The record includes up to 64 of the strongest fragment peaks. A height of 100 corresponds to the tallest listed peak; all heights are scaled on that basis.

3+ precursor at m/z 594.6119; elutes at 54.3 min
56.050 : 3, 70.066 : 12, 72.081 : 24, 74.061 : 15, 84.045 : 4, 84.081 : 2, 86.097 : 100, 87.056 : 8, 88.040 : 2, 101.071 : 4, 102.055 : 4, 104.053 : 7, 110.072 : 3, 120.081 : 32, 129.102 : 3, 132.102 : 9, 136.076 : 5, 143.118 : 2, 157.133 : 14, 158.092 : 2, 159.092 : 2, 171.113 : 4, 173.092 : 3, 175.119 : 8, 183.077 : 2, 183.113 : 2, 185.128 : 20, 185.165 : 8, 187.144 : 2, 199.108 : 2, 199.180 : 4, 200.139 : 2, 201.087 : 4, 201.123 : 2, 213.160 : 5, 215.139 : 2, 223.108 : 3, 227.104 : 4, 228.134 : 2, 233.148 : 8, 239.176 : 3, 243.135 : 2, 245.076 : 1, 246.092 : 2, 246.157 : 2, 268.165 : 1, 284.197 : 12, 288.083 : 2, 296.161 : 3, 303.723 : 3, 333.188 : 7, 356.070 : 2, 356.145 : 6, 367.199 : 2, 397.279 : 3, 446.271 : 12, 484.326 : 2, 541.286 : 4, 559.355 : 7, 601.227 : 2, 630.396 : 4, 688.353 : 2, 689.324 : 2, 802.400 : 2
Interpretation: no reliable match
Observed mass: 1780.814 Da

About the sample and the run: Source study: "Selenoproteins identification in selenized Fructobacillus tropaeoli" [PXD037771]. The sample was sourced from Fructobacillus tropaeoli. The sample: strain: CRL 2034; material: cell-free extract; medium: MRSf; time: 24 h growth; extract: size-exclusion chromatography selenium peak fraction, trypsin digest. Digestion protease: trypsin. Spectra were acquired by HCD fragmentation; the instrument was Q Exactive HF.